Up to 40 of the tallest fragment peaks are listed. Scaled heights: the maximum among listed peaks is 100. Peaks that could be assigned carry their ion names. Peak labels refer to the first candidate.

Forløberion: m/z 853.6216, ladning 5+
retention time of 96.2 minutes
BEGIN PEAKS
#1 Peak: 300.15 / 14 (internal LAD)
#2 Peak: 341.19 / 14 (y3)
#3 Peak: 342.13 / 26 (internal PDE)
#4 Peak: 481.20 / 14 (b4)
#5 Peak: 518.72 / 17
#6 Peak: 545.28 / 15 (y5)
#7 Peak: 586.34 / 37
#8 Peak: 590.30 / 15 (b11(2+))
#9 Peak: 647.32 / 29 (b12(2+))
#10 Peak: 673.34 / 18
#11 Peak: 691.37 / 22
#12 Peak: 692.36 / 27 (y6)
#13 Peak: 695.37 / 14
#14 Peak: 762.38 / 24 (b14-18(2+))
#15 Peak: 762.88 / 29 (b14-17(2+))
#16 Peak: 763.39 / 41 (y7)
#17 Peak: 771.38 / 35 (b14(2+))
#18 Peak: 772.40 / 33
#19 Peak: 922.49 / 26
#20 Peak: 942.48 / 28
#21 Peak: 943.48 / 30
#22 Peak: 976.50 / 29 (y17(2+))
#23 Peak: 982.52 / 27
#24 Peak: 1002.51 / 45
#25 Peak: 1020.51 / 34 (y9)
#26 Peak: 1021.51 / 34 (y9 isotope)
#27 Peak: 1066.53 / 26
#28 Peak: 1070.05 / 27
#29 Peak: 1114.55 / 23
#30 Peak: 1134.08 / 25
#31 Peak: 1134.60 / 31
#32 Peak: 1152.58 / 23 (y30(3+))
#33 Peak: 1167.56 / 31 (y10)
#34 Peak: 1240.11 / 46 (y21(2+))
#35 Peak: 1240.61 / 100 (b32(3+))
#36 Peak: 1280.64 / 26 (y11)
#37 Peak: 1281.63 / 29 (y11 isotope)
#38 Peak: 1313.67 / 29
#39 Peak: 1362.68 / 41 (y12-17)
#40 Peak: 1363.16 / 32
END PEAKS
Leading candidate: HDVEKSLADLANFTPFPDEWTVEDKVLFEQAFGFHGK - 0.90
Modifications: none
Error: +3.0 ppm
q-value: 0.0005

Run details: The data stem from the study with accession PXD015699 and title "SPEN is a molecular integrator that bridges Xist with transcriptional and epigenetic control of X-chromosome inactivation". Sample species: Mus musculus. Conditions of this sample: material: nuclear extract; extract: GFP-trap immunoprecipitate. Digestion of the proteins employed trypsin. Instrument = Q Exactive HF-X; fragmentation = HCD.